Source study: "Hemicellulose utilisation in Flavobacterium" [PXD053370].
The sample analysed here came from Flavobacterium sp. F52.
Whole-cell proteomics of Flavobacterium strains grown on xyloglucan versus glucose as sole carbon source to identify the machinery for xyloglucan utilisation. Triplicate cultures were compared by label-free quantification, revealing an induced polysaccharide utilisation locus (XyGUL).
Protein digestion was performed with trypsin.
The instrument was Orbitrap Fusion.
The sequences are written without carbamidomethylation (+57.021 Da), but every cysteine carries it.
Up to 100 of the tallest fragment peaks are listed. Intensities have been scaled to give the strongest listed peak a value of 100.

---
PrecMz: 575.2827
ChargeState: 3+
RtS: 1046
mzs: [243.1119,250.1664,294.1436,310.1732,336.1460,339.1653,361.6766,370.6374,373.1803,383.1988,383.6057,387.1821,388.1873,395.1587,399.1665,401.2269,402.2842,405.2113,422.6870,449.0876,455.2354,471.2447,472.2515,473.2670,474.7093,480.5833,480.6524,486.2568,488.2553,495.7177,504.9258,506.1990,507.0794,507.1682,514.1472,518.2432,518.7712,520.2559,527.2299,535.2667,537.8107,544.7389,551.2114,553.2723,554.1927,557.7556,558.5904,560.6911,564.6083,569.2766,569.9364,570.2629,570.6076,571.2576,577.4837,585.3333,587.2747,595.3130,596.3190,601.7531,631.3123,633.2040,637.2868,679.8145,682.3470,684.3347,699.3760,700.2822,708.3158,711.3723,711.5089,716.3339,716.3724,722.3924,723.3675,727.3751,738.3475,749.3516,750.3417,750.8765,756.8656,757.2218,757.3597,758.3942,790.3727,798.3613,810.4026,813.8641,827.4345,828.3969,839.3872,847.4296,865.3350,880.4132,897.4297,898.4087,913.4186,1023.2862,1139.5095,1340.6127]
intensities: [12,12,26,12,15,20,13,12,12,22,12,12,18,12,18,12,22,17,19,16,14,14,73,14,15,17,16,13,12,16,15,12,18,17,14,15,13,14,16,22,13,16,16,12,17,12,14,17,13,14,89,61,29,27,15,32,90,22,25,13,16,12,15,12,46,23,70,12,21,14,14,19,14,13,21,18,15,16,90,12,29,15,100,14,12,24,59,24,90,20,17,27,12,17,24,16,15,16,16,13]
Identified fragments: {"294.1436": "b5²⁺", "405.2113": "y7-H2O²⁺", "472.2515": "y4", "569.2766": "p-H2O³⁺", "570.2629": "b9²⁺", "585.3333": "y5", "587.2747": "b5", "682.3470": "y6-NH3", "699.3760": "y6", "750.3417": "b6", "798.3613": "y13²⁺", "810.4026": "y7-NH3", "827.4345": "y7", "1139.5095": "b9"}
Call: KESQNYFQNISHTK, 0.99
Mods: none
Monoisotopic mass: 1722.8325 Da
Intensity explained: 31%
Backbone bonds with an ion: 7 of 13
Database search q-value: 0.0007
Order taken from the database: E2-N5, S11-K14